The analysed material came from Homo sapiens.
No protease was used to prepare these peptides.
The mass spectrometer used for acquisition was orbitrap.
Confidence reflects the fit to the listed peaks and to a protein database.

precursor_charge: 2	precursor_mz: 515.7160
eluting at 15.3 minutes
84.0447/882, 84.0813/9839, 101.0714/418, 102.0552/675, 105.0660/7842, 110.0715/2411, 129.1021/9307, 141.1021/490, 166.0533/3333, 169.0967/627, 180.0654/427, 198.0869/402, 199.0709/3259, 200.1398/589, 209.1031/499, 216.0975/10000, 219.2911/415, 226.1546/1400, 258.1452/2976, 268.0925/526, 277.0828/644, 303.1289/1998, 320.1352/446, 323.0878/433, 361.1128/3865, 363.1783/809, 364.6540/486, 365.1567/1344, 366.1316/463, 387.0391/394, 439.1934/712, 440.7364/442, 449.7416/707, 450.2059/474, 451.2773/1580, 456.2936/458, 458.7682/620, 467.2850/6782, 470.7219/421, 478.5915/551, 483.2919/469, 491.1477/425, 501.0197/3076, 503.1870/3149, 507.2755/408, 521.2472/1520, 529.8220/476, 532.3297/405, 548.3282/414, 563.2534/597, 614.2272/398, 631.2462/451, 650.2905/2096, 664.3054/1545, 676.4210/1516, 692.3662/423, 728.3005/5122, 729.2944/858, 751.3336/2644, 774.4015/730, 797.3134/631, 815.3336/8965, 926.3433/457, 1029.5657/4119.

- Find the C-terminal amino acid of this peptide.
  M, that is, methionine.

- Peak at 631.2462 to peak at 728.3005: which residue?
  A difference of 97.0543 is observed; it matches proline (P), residue mass 97.0528.

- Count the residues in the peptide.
  9 amino acid residues.

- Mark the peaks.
  166.0533 y1+
366.1316 y3+
503.1870 y4+
631.2462 y5+
728.3005 y6+
364.6540 y6++
815.3336 y7+
216.0975 b2+
303.1289 b3+
277.0828 y2-H2O+
439.1934 y4-CH4SO+
614.2272 y5-NH3+
664.3054 y6-CH4SO+
751.3336 y7-CH4SO+
198.0869 b2-H2O+
199.0709 b2-NH3+
363.1783 int PQH
450.2059 int SPQH
563.2534 int PQHAE
84.0447 immonium E-H2O
101.0714 immonium Q
102.0552 immonium E
110.0715 immonium H

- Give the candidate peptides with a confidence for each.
  SQSPQHAEM[Oxidation] [almost certain, 99%]

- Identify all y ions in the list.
  y1, y3, y4, y5, y6 and y7.

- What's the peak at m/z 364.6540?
  The annotation at m/z 364.6540 is y6++, which stands for the last 6 residues (PQHAEM), charge 2+.